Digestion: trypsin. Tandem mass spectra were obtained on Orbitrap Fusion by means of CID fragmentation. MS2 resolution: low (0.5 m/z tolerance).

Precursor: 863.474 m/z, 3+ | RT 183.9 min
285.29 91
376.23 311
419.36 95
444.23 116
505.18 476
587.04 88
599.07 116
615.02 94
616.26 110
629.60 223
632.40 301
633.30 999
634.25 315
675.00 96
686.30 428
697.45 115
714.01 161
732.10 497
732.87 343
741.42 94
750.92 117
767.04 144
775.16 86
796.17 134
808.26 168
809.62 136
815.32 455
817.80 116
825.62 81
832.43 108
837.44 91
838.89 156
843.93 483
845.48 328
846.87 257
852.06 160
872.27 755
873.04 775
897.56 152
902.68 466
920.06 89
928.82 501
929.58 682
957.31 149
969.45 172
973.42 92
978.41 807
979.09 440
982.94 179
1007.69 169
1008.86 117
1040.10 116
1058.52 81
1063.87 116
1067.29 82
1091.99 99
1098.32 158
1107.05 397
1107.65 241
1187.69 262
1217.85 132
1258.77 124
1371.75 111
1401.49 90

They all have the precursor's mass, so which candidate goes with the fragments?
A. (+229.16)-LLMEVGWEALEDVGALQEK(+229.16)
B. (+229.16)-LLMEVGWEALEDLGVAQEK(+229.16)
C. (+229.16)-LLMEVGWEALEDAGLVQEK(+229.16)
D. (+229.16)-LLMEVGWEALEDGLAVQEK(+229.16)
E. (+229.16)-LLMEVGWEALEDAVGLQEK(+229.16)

Option C, (+229.16)-LLMEVGWEALEDAGLVQEK(+229.16). How many b and y ions match? 15 for A, 14 for B, 17 for C, 15 for D and 15 for E.

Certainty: 0.99
Fragment annotation:
376.23,y1
505.18,y2
616.26,y3-NH3
633.30,y3
634.25,y3 isotope
686.30,b10 2+
732.10,y4
750.92,b11 2+
808.26,b12 2+
815.32,b5
843.93,b13 2+
845.48,y5
872.27,b14 2+ or b6
902.68,y6
920.06,b15-H2O 2+
928.82,b15 2+
969.45,b16-H2O 2+
973.42,y7
978.41,b16 2+
1058.52,b7
1067.29,y17 2+
1107.05,b18 2+
1187.69,b8
1258.77,b9
1371.75,b10